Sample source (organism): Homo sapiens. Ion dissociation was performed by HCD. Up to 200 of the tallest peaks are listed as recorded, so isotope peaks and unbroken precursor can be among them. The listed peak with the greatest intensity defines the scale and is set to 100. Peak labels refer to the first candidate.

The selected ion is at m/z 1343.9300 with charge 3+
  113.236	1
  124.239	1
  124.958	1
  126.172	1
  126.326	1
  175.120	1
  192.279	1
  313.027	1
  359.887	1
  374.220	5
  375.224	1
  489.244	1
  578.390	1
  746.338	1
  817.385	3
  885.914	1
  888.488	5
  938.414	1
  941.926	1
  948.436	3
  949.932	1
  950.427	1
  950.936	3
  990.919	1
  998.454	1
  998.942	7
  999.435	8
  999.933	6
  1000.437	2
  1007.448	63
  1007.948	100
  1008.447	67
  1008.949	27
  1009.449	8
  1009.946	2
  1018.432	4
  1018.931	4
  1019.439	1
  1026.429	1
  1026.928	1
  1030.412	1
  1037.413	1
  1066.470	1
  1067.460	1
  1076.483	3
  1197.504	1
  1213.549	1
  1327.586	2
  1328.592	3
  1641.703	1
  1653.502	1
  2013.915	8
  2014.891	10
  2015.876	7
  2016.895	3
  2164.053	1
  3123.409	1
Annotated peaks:
m/z 175.120: y1
m/z 374.220: y3
m/z 375.224: y3 M+1
m/z 489.244: y4
m/z 746.338: y6
m/z 817.385: y7
m/z 948.436: y8
m/z 949.932: y16^2+
m/z 950.427: y16^2+ M+1
m/z 998.454: y17-H2O^2+
m/z 998.942: y17-NH3^2+
m/z 999.435: y17-NH3^2+ M+1
m/z 999.933: y17-NH3^2+ M+2
m/z 1000.437: y17-NH3^2+ M+3
m/z 1007.448: y17^2+
m/z 1007.948: y17^2+ M+1
m/z 1008.447: y17^2+ M+2
m/z 1008.949: y17^2+ M+3
m/z 1076.483: y9
m/z 1213.549: y10
m/z 1327.586: y11
m/z 1328.592: y11 M+1
m/z 2013.915: y17
Best match: (carb)-TSGHFERLLVSMC(cam)QGNRDENQSINHQMAQEDAQR
Posterior probability: 0.90
Mods: carbamylation on the N-terminus and carbamidomethylation on C13
Elemental formula: C161H257N57O59S3
Calculated mass: 4028.8024 Da
Precursor mass error: -8.5 ppm
Cleavages seen: 11 of 33
Source protein: Annexin A7 (ANXA7, P20073)
Position in protein: 315-348